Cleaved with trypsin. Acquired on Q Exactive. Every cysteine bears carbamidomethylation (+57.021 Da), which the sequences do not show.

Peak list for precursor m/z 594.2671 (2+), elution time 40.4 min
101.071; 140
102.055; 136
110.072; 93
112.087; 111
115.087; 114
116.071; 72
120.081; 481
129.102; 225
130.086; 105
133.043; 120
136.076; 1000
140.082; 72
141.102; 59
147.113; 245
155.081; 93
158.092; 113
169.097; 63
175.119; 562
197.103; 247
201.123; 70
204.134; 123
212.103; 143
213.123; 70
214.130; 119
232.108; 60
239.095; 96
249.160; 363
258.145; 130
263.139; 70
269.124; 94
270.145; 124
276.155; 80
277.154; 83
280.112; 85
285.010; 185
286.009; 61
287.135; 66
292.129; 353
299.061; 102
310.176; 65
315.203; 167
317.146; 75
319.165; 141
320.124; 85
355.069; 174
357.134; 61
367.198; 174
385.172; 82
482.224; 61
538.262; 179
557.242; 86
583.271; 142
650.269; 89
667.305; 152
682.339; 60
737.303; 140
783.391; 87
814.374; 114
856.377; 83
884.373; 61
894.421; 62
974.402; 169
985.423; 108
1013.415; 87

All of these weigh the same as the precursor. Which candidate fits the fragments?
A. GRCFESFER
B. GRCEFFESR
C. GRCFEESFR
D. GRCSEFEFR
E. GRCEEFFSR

Answer A: GRCFESFER.

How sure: 99%
Fragment ions: {"102.055": "imm. E", "112.087": "imm. R-NH3", "120.081": "imm. F", "133.043": "imm. C(cam)", "158.092": "y1-NH3", "175.119": "y1", "197.103": "b2-NH3", "214.130": "b2", "287.135": "y2-NH3", "357.134": "b3-NH3", "538.262": "y4", "557.242": "y8-NH3 2+", "650.269": "b5", "667.305": "y5", "737.303": "b6", "814.374": "y6", "856.377": "a7", "884.373": "b7", "974.402": "y7", "985.423": "a8", "1013.415": "b8"}
Looks chimeric with: YLQTVTDYGK/2 at m/z 594.30, with y1 147.113, y2 204.134, b2 277.154, y3 367.198, y4 482.224, y5 583.271, y6 682.339, y7 783.391